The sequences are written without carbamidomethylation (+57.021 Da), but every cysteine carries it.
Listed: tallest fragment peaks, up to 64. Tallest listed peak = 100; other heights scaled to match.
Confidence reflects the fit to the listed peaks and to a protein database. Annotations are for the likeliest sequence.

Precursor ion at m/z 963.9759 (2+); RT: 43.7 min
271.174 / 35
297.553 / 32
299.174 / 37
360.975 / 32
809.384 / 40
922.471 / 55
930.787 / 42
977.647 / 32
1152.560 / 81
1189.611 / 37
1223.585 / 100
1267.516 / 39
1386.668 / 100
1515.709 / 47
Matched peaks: y7 at 809.384, y8 +L at 922.471, y10 +TE at 1152.560, y12 +YA at 1386.668, y13 +E at 1515.709, b4 at 299.174
Peptide matches:
1) IGGALEYATELFDEATAR (confidence 0.90)
Modifications: none
Precursor error: +0.1 ppm
Explained intensity: 51%
Bond coverage: 6 of 17
Measured neutral mass: 1925.937 Da

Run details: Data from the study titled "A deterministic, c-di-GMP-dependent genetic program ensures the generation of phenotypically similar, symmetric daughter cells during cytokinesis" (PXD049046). Source organism: Myxococcus xanthus. Conditions of this sample: material: cells; treatment: biotin 100 µM and cephalexin 35 µg/ml; time: 4 h; medium: 1% CTT liquid medium; extract: streptavidin enrichment of biotinylated proteins, on-bead tryptic digest. Proteolysis was carried out with trypsin. Setup: Orbitrap Exploris 480, HCD.